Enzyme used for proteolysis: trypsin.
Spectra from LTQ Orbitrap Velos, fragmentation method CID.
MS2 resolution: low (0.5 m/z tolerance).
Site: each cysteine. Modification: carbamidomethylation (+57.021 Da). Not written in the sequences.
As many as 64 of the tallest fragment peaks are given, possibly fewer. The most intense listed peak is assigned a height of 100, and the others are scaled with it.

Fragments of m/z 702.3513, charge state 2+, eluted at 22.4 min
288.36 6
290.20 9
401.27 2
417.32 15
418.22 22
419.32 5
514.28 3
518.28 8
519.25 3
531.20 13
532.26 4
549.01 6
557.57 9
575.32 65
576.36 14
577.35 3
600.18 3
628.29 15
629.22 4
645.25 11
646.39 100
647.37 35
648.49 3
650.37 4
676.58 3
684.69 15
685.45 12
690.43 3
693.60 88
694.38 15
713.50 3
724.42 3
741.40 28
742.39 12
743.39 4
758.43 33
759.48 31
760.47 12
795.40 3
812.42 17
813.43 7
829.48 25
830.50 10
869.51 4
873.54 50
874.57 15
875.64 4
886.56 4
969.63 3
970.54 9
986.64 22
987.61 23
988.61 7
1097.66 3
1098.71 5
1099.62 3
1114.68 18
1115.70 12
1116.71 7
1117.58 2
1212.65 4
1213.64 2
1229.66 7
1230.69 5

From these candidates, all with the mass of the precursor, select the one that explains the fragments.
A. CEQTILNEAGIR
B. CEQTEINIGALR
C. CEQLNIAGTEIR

Which one? C, CEQLNIAGTEIR. Looking at matched b and y ions, we get 10 for A, 12 for B and 20 for C.

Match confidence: 0.99
Explained peaks: y2 288.36; b2 290.20; b3-NH3 401.27; y3 417.32; b3 418.22; b3 isotope 419.32; b4-NH3 514.28; y4 518.28; y4 isotope 519.25; b4 531.20; b4 isotope 532.26; y5 575.32; y5 isotope 576.36; b5-NH3 628.29; b5-NH3 isotope 629.22; b5 645.25; y6 646.39; y6 isotope 647.37; parent-H2O(2+) 693.60; b6-NH3 741.40; b6-NH3 isotope 742.39; b6 758.43; y7 759.48; y7 isotope 760.47; b7-NH3 812.42; b7-NH3 isotope 813.43; b7 829.48; b7 isotope 830.50; b8-NH3 869.51; y8 873.54; y8 isotope 874.57; b8 886.56; b9-NH3 970.54; y9 986.64; b9 987.61; b9 isotope 988.61; y10-NH3 1097.66; y10 1114.68; y10 isotope 1115.70; b11-NH3 1212.65; b11-NH3 isotope 1213.64; b11 1229.66; b11 isotope 1230.69